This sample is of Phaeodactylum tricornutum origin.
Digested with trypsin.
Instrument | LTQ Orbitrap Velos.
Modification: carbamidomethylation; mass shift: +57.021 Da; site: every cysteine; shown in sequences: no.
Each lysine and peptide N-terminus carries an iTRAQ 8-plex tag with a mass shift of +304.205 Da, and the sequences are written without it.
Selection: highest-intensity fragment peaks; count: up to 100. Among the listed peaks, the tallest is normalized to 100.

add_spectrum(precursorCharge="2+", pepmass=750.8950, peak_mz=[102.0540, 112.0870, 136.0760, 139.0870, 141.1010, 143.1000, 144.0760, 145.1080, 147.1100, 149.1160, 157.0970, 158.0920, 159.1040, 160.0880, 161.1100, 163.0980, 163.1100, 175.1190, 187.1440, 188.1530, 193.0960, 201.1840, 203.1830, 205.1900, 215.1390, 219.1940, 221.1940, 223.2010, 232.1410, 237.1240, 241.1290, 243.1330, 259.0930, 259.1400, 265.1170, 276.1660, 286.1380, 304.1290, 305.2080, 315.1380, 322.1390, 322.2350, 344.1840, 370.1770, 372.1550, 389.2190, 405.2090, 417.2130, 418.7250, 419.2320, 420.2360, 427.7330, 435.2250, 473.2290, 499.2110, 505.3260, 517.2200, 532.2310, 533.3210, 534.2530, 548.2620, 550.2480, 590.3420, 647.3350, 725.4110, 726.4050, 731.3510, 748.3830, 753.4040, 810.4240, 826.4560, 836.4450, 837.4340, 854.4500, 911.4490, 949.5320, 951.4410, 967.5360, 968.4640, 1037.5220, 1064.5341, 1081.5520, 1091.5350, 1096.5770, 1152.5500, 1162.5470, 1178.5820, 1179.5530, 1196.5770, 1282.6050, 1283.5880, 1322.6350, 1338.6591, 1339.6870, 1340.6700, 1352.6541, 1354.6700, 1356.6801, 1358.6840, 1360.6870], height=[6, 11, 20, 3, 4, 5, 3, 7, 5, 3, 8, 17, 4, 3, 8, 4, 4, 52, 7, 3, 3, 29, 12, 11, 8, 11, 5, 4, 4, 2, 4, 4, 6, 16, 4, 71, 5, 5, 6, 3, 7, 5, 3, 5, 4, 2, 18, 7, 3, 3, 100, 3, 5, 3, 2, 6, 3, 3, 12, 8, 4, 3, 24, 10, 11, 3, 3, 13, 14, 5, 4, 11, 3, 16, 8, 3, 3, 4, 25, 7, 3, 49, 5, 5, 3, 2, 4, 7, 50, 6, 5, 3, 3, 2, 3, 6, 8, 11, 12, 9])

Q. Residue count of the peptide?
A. Residue count: 10.

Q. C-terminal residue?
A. R (arginine).

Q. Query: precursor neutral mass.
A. By the relation M = (m/z − 1.00728) × 2, M is 1499.775 Da.

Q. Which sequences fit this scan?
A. DLGYTLEETR
Confidence: 0.99

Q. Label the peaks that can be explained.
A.
imm E	102.0540
imm R-NH3	112.0870
imm Y	136.0760
y1-NH3	158.0920
y1	175.1190
internal TL-CO	187.1440
internal TL	215.1390
internal YT-CO	237.1240
internal LE	243.1330
internal EE	259.0930
y2-NH3	259.1400
internal YT	265.1170
y2	276.1660
internal GYT-H2O	304.1290
internal GYT	322.1390
y3	405.2090
b1	420.2360
internal LGYT	435.2250
a2	505.3260
y4-NH3	517.2200
b2	533.3210
y4	534.2530
b3	590.3420
y5	647.3350
a4	725.4110
y6-NH3	731.3510
y6	748.3830
b4	753.4040
a5	826.4560
b5-H2O	836.4450
b5	854.4500
y7	911.4490
b6-H2O	949.5320
y8-NH3	951.4410
b6	967.5360
y8	968.4640
y9-NH3	1064.5341
y9	1081.5520
b7	1096.5770